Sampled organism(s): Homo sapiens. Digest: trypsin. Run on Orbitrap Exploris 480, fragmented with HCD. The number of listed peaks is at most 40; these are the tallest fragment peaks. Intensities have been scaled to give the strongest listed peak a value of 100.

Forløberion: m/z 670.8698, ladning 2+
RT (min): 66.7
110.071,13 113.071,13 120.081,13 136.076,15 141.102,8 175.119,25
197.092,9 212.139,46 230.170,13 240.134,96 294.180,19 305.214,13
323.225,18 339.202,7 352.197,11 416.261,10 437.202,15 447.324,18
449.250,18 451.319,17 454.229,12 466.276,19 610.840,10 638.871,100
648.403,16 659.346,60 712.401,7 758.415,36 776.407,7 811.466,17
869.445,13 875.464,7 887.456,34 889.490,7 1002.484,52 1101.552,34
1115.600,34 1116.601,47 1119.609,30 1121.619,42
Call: [TMTpro]-M[Oxidation]IFYPPPR
Probability correct: 0.90
PTMs: a TMTpro tag on the N-terminus and oxidation on M1
Formula: C58[13C]7H98N12[15N]2O14S
Error: -2.4 ppm
Backbone bonds with an ion: 5 of 7
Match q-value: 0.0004
Precursor neutral mass: 1339.725 Da
Labelled peaks: 175.119: y1 +R, 466.276: y4 +PPP, 776.407: y6 +FY, 889.490: y7 +I, 712.401: b3 +[TMTpro]-M[Oxidation]IF, 875.464: b4 +Y, 352.197: y3-NH3, 449.250: y4-NH3, 648.403: b3-CH4SO, 811.466: b4-CH4SO, 638.871: parent-CH4SO++, 120.081: imm F, 136.076: imm Y, 305.214: intact tag